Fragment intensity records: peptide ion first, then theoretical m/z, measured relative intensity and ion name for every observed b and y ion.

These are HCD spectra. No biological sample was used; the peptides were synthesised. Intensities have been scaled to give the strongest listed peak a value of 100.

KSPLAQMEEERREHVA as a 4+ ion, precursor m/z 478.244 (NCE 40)
157.097 14 b3++
189.123 10 y2+
216.134 12 b2+
249.158 2 b5++
256.481 2 y6+++
313.187 26 b3+
326.182 11 y3+
384.217 26 y6++
426.271 38 b4+
448.738 24 y7++
455.225 4 y4+
497.308 13 b5+
513.260 28 y8++
533.263 3 y13+++
565.614 2 y14+++
577.781 50 y9++
611.326 6 y5+
625.367 4 b6+
643.301 100 y10++
707.331 43 y11++
742.849 58 y12++
767.427 4 y6+
799.391 22 y13++
847.918 2 y14++

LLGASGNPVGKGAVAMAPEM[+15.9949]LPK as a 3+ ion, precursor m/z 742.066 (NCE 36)
147.113 17 y1+
227.175 52 b2+
244.166 100 y2+
284.197 44 b3+
355.234 5 b4+
357.250 20 y3+
365.694 18 y6++
504.285 12 y4+
613.330 5 b7+
633.328 4 y5+
679.862 3 y13++
708.373 4 y14++
710.383 3 b8+
730.380 81 y6+
801.417 35 y7+
806.433 13 y16++
809.452 6 b9+
863.455 3 y17++
932.458 24 y8+
934.474 6 b20++
935.482 7 y19++
999.511 8 y21++
1003.495 28 y9+
1039.542 9 b22++
1051.589 5 b12+
1102.563 8 y10+
1122.627 7 b13+
1173.601 7 y11+
1230.622 16 y12+
1415.739 9 y14+

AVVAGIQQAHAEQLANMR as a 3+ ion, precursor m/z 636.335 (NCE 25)
171.113 30 b2+
175.119 2 y1+
246.123 6 y4++
270.181 21 b3+
341.218 8 b4+
398.240 2 b5+
491.239 2 y4+
634.812 7 y11++
698.841 19 y12++
755.383 11 y13++
783.894 100 y14++
819.412 90 y15++
868.947 79 y16++
932.462 2 y8+
1069.521 5 y9+

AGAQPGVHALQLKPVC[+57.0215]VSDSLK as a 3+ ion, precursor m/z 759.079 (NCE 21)
129.066 2 b2+
147.113 3 y1+
200.103 21 b3+
260.197 1 y2+
328.162 38 b4+
347.229 4 y3+
425.214 2 b5+
462.256 1 y4+
502.758 6 y9++
515.775 3 b11++
566.805 2 y10++
572.317 4 b12++
581.304 4 b7+
623.347 1 y11++
636.365 19 b13++
687.376 13 y12++
718.363 2 b8+
734.425 1 b15++
743.919 1 y13++
779.437 3 y14++
789.400 1 b9+
808.387 1 y7+
847.967 10 y15++
863.975 1 b17++
897.501 2 y16++
902.484 2 b10+
907.455 1 y8+
926.011 6 y17++
965.004 4 b19++
974.538 100 y18++
1004.508 24 y9+
1030.543 4 b11+
1038.567 1 y19++
1065.062 1 b21++
1074.086 1 y20++
1132.603 1 y10+
1143.627 6 b12+
1271.722 1 b13+

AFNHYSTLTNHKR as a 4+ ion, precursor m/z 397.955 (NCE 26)
175.119 45 y1+
219.113 14 b2+
220.640 9 y3++
277.662 15 y4++
303.214 13 y2+
328.185 13 y5++
384.727 21 y6++
419.555 71 y10+++
435.251 21 y7++
440.273 13 y3+
457.569 100 y11+++
478.767 41 y8++
506.592 75 y12+++
554.316 36 y4+
560.299 79 y9++
628.828 27 y10++
655.363 48 y5+
869.495 8 y7+
956.527 9 y8+

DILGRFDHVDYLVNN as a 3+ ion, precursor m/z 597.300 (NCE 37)
133.061 16 y1+
229.118 5 b2+
247.104 6 y2+
342.202 1 b3+
477.743 20 b8++
527.277 9 b9++
555.325 1 b5+
584.791 100 b10++
666.323 16 b11++
702.393 1 b6+
722.865 3 b12++
817.420 9 b7+
954.479 7 b8+
1053.548 1 b9+
1168.575 3 b10+
1331.638 1 b11+

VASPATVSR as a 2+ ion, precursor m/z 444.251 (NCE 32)
171.113 65 b2+
175.119 9 y1+
231.637 1 y4++
258.145 16 b3+
262.151 8 y2+
267.156 1 y5++
315.682 100 y6++
355.198 1 b4+
359.198 19 y7++
361.219 15 y3+
426.235 1 b5+
462.267 61 y4+
527.282 1 b6+
533.304 63 y5+
630.357 92 y6+
717.389 70 y7+
788.426 32 y8+

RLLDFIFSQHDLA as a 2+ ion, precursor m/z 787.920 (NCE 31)
203.139 1 y2+
270.192 1 b2+
318.166 1 y3+
379.732 1 b6++
383.277 2 b3+
453.266 2 b7++
455.225 15 y4+
496.782 1 b8++
498.303 20 b4+
560.811 1 b9++
583.283 1 y5+
629.341 11 b10++
645.372 5 b5+
670.315 4 y6+
686.854 100 b11++
743.396 20 b12++
758.456 15 b6+
817.384 4 y7+
905.524 9 b7+
930.468 1 y8+
992.556 5 b8+
1077.536 2 y9+
1120.615 20 b9+
1192.563 1 y10+
1257.674 1 b10+
1372.701 1 b11+
1418.731 1 y12+